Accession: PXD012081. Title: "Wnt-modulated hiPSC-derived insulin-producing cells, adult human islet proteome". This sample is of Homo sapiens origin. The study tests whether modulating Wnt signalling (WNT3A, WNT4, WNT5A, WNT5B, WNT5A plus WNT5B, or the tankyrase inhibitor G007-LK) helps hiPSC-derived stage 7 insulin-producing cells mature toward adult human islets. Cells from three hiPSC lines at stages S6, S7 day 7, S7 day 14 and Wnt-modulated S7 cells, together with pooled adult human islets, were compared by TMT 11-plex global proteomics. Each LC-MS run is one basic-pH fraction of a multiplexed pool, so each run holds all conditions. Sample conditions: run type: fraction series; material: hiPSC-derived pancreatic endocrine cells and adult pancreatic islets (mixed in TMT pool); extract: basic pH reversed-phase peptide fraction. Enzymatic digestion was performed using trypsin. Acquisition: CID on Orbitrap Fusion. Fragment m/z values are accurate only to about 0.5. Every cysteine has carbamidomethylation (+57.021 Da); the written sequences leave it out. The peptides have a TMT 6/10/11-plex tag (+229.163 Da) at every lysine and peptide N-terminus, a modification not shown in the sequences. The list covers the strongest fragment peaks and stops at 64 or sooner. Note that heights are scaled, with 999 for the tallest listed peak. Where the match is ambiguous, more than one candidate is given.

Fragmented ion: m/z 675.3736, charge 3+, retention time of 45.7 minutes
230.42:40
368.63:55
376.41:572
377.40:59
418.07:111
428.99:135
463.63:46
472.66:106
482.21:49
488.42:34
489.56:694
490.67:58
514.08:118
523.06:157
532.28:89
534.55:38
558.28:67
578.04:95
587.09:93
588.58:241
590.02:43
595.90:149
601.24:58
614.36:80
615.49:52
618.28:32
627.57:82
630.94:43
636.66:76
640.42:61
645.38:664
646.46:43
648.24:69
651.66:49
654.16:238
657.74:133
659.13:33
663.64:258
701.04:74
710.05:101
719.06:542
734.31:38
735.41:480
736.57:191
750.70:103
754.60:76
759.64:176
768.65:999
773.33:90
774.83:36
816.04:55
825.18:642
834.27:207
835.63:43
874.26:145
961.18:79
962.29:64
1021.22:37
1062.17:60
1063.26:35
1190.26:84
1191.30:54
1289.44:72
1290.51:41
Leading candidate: AEGGGATTSTQVM[Oxidation]VIK (prob. 99%)
Calculated mass: 2023.1025 Da | Precursor mass error: -1.8 ppm | Share of listed intensity explained: 69% | From protein: Methyl-CpG-binding protein 2 (MECP2, P51608)
Ion assignments: 376.41 = y1; 489.56 = y2; 588.58 = y3; 735.41 = y4; 834.27 = y5; 418.07 = y5++; 601.24 = b5; 773.33 = b7; 874.26 = b8; 595.90 = b11++; 645.38 = b12++; 719.06 = b13++; 768.65 = b14++; 825.18 = b15++; 428.99 = b8-H2O++; 523.06 = b10-H2O++; 587.09 = b11-H2O++; 710.05 = b13-H2O++; 759.64 = b14-H2O++; 816.04 = b15-H2O++; 377.40 = y1 isotope; 490.67 = y2 isotope; 736.57 = y4 isotope